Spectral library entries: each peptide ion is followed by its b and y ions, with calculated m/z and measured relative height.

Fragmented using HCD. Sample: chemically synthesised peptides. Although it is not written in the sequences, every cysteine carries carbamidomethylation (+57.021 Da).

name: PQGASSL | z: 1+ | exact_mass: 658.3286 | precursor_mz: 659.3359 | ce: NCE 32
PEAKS
219.13=10 (y2)
226.12=100 (b2)
283.14=76 (b3)
306.17=9 (y3)
354.18=83 (b4)
434.22=7 (y5)
441.21=22 (b5)
528.24=7 (b6)
562.28=14 (y6)

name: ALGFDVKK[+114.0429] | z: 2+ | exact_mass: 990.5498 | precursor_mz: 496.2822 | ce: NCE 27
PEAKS
185.13=29 (b2)
242.15=10 (b3)
261.16=5 (y1)
375.71=5 (y5^2)
389.25=11 (y2)
404.22=4 (y6^2)
460.76=10 (y7^2)
488.32=13 (y3)
504.25=1 (b5)
603.35=24 (y4)
750.41=18 (y5)
807.44=100 (y6)
920.52=1 (y7)

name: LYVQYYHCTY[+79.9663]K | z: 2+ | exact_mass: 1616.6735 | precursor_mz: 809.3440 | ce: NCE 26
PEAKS
147.11=4 (y1)
277.15=78 (b2)
376.22=15 (b3)
390.14=9 (y2)
491.19=8 (y3)
504.28=11 (b4)
621.74=17 (y8^2)
651.22=21 (y4)
667.34=12 (b5)
671.27=100 (y9^2)
752.80=40 (y10^2)
788.28=36 (y5)
830.41=3 (b6)
951.34=50 (y6)
1114.41=61 (y7)
1228.55=3 (b9)
1242.46=13 (y8)
1341.53=27 (y9)

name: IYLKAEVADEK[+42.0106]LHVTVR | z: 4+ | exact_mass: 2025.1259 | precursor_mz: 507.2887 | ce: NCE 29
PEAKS
175.12=8 (y1)
274.19=3 (y2)
277.15=21 (b2)
306.18=9 (y5^2)
362.73=4 (y6^2)
375.24=19 (y3)
380.21=1 (y9^3)
447.78=12 (y7^2)
474.30=18 (y4)
512.30=24 (y8^2)
546.31=73 (y14^3)
569.81=45 (y9^2)
584.00=60 (y15^3)
605.33=73 (y10^2)
611.36=33 (y5)
638.35=100 (y16^3)
654.87=32 (y11^2)
718.41=11 (b6)
719.39=30 (y12^2)
724.45=20 (y6)
754.91=87 (y13^2)
817.48=6 (b7)
818.95=32 (y14^2)
875.50=2 (y15^2)
894.55=6 (y7)
1023.59=3 (y8)
1138.62=5 (y9)
1209.66=6 (y10)

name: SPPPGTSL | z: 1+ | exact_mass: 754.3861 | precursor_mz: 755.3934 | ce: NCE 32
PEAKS
185.09=16 (b2)
282.14=14 (b3)
474.26=14 (y5)
537.27=2 (b6)
571.31=100 (y6)
668.36=15 (y7)

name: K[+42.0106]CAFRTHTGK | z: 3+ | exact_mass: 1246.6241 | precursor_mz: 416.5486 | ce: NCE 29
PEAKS
147.11=19 (y1)
204.13=24 (y2)
305.18=24 (y3)
331.14=8 (b2)
350.20=2 (y6^2)
353.18=3 (b5^2)
402.18=5 (b3)
423.73=9 (y7^2)
442.24=2 (y4)
459.25=62 (y8^2)
472.23=5 (b7^2)
522.76=6 (b8^2)
539.27=100 (y9^2)
543.29=2 (y5)
551.27=14 (b9^2)
806.40=2 (b6)
846.46=2 (y7)

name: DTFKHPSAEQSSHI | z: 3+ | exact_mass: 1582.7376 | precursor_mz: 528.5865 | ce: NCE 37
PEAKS
132.10=8 (y1)
217.08=40 (b2)
269.16=100 (y2)
315.16=5 (b5^2)
356.19=32 (y3)
363.68=3 (b6^2)
364.15=3 (b3)
407.20=21 (b7^2)
442.72=4 (b8^2)
443.22=44 (y4)
478.23=41 (y9^2)
492.25=5 (b4)
507.24=14 (b9^2)
546.76=22 (y10^2)
571.28=25 (y5)
610.80=4 (y11^2)
614.78=3 (b11^2)
629.30=21 (b5)
684.34=11 (y12^2)
700.33=23 (y6)
726.36=3 (b6)
771.36=32 (y7)
813.39=3 (b7)
858.40=40 (y8)
884.43=3 (b8)
955.45=49 (y9)
1013.47=4 (b9)
1092.51=3 (y10)

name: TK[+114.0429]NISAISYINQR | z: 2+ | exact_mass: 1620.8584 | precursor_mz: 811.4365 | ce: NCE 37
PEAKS
175.12=31 (y1)
344.19=13 (b2)
417.22=13 (y3)
458.24=18 (b3)
530.30=8 (y4)
571.32=10 (b4)
693.37=12 (y5)
780.40=41 (y6)
893.48=25 (y7)
964.52=29 (y8)
1051.55=100 (y9)
1164.64=27 (y10)
1278.68=52 (y11)

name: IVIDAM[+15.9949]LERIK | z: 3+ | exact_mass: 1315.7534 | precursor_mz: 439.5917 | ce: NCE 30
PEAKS
147.11=8 (y1)
213.16=37 (b2)
260.20=4 (y2)
329.72=1 (y5^2)
403.23=9 (y6^2)
416.30=12 (y3)
438.75=49 (y7^2)
496.27=46 (y8^2)
512.31=4 (b5)
545.34=18 (y4)
552.81=100 (y9^2)
602.34=41 (y10^2)
658.42=26 (y5)
805.46=11 (y6)
876.50=16 (y7)
991.52=27 (y8)

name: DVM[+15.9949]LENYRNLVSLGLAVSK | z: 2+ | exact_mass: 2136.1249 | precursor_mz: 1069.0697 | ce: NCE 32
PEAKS
147.11=25 (y1)
215.10=13 (b2)
234.14=100 (y2)
333.21=60 (y3)
362.14=33 (b3)
404.25=51 (y4)
517.33=13 (y5)
574.36=46 (y6)
576.26=8 (b9^2)
604.26=7 (b5)
632.80=23 (b10^2)
682.34=15 (b11^2)
687.44=14 (y7)
725.85=15 (b12^2)
767.44=8 (y14^2)
774.47=37 (y8)
810.91=36 (b14^2)
867.45=11 (b15^2)
873.54=9 (y9)
888.50=6 (y16^2)
902.97=3 (b16^2)
1011.56=8 (y18^2)
1100.67=3 (y11)
1151.52=4 (b9)
1264.60=12 (b10)
1363.67=26 (b11)
1450.70=7 (b12)
1563.78=7 (b13)
1620.81=3 (b14)
1804.93=3 (b16)

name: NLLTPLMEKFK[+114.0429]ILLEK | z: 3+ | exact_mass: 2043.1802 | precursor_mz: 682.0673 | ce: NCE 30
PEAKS
147.11=3 (y1)
228.13=33 (b2)
276.16=6 (y2)
341.22=20 (b3)
389.24=6 (y3)
442.27=7 (b4)
502.32=4 (y4)
615.41=2 (y5)
631.38=2 (y9^2)
696.90=7 (y10^2)
753.44=6 (y11^2)
801.97=100 (y12^2)
852.49=68 (y13^2)
909.03=71 (y14^2)
965.58=2 (y15^2)
1004.61=6 (y7)
1132.71=3 (y8)
1261.75=3 (y9)
1392.79=2 (y10)

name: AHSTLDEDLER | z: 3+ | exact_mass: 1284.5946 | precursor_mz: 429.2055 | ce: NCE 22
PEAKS
175.12=21 (y1)
209.13=13 (y3^2)
266.64=12 (y4^2)
296.14=9 (b3)
304.16=76 (y2)
313.15=25 (b6^2)
331.16=4 (y5^2)
377.67=11 (b7^2)
397.18=13 (b4)
417.25=85 (y3)
435.19=20 (b8^2)
510.27=19 (b5)
532.27=100 (y4)
625.29=66 (b6)
661.32=32 (y5)
754.34=20 (b7)
776.34=11 (y6)
869.36=33 (b8)